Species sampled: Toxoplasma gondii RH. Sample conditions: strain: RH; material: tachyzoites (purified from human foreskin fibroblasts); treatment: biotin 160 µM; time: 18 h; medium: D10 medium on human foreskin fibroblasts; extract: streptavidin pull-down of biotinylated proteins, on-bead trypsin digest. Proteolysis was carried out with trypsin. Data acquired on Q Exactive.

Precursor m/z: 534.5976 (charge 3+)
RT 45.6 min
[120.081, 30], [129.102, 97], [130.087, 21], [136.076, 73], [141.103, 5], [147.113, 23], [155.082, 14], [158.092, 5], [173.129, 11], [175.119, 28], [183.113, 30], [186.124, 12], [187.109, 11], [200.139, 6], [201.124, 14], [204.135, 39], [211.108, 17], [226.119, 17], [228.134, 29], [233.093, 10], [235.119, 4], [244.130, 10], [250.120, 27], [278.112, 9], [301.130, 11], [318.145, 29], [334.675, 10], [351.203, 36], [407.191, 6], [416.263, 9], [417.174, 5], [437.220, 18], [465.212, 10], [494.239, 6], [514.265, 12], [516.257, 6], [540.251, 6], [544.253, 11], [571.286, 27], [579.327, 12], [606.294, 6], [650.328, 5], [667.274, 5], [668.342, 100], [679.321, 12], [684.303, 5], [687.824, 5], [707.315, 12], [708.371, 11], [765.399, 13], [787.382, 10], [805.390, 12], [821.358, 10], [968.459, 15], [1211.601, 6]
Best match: INYDKYHPGYFGK
Confidence: secure, 99%
Alternative assignments: none
Elemental formula: C77H104N18O20
Calculated mass: 1600.7674 Da
Share of listed intensity explained: 75%
Cleavages seen: 10 of 12
Measured neutral mass: 1600.771 Da
Assigned peaks:
imm F: 120.081
y1-18: 129.102
y1-17: 130.087
imm Y: 136.076
y1: 147.113
internal-PG: 155.082
y2-18: 186.124
y2-17: 187.109
a2: 200.139
y2: 204.135
b2-17: 211.108
b2: 228.134
internal-HP: 235.119
internal-DK: 244.130
internal-NY-28: 250.120
internal-NY: 278.112
internal-YH: 301.130
internal-PGY: 318.145
y6^2: 334.675
y3: 351.203
internal-YDK: 407.191
internal-PGYF: 465.212
y4: 514.265
b8^2: 516.257
internal-DKYH: 544.253
y5: 571.286
y10^2: 606.294
y6: 668.342
y11-17^2: 679.321
y11^2: 687.824
y7: 805.390
y8: 968.459
y10: 1211.601